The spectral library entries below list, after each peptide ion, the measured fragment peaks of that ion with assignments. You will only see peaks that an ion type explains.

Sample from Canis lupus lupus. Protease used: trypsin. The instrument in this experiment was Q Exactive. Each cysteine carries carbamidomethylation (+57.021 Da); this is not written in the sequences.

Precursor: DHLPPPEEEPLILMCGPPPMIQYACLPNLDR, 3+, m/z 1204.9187
253.092 / 227 b2
366.177 / 369 b3
439.236 / 83 internal PPMI
522.735 / 90 b9++
550.251 / 139 internal PPPEE
571.258 / 145 b10++
582.237 / 82 internal PPEEE
614.324 / 1000 y5
627.801 / 260 b11++
679.288 / 388 internal PPPEEE
684.344 / 255 b12++
727.410 / 200 y6
740.882 / 229 b13++
795.888 / 110 y13++
844.417 / 545 y14++
887.435 / 310 y7
892.943 / 973 y15++
915.424 / 134 b8
921.452 / 140 y16++
921.955 / 216 y16++ M+1
958.475 / 410 y8
1044.460 / 422 b9
1121.542 / 426 y9
1249.596 / 495 y10
1254.596 / 363 b11
1339.680 / 79 a12
1362.682 / 247 y11
1367.680 / 360 b12
1480.779 / 236 b13
1590.772 / 386 y13
1687.837 / 642 y14
1771.818 / 151 b15
1784.877 / 453 y15
1785.872 / 593 y15 M+1
1828.843 / 314 b16
1829.851 / 462 b16 M+1
1841.908 / 329 y16
1842.909 / 417 y16 M+1
2001.947 / 199 y17
2132.951 / 89 y18
2133.947 / 199 y18 M+1
2246.046 / 106 y19
Assignment confidence: firm

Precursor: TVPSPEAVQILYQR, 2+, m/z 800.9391
136.075 / 159 imm(Y)
157.097 / 160 internal PS-CO
173.128 / 383 a2
175.119 / 278 y1
185.091 / 281 internal PS
199.107 / 91 internal PE-CO
201.123 / 152 b2
227.102 / 146 internal PE
298.140 / 182 internal PEA
303.177 / 72 y2
397.208 / 111 internal PEAV
466.241 / 163 y3
482.221 / 76 internal PSPEA
579.326 / 184 y4
581.294 / 68 internal PSPEAV
600.325 / 106 y10-NH3++
608.836 / 1000 y10++
638.350 / 57 internal PEAVQI
652.355 / 132 y11++
692.412 / 188 y5
700.878 / 258 y12++
820.464 / 377 y6
919.539 / 262 y7
990.569 / 307 y8
1119.610 / 125 y9
1216.664 / 547 y10
1303.690 / 172 y11
1400.753 / 403 y12
Assignment confidence: firm

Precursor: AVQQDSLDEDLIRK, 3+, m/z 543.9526
129.102 / 94 y1-H2O
130.085 / 69 y1-NH3
143.117 / 1000 a2
147.112 / 88 y1
171.112 / 273 b2
173.127 / 85 internal SL-CO
201.122 / 79 internal SL
244.091 / 146 internal QD
257.123 / 61 internal QQ
303.212 / 169 y2
387.227 / 78 y6++
416.297 / 143 y3
444.741 / 144 y7++
501.283 / 110 y8++
529.378 / 218 y4
602.311 / 253 y10++
644.405 / 227 y5
657.330 / 284 y11-H2O++
657.829 / 373 y11-NH3++
666.339 / 75 y11++
666.844 / 85 y11++ M+1
721.364 / 455 y12-H2O++
721.860 / 562 y12-NH3++
773.448 / 286 y6
870.466 / 58 y7-H2O
888.473 / 519 y7
1001.564 / 85 y8
1088.590 / 155 y9
1203.612 / 188 y10
Assignment confidence: firm

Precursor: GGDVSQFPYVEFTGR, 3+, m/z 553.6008
115.050 / 102 b2
120.081 / 1000 imm(F)
136.075 / 817 imm(Y)
158.092 / 91 y1-NH3
175.118 / 360 y1
230.076 / 369 b3
232.138 / 107 y2
333.186 / 192 y3
408.191 / 120 internal FPY
480.255 / 532 y4
591.285 / 99 y5-H2O
609.297 / 682 y5
691.304 / 104 b7
708.370 / 441 y6
871.424 / 303 y7
968.481 / 636 y8
1115.538 / 101 y9
1116.543 / 115 y9 M+1
Assignment confidence: firm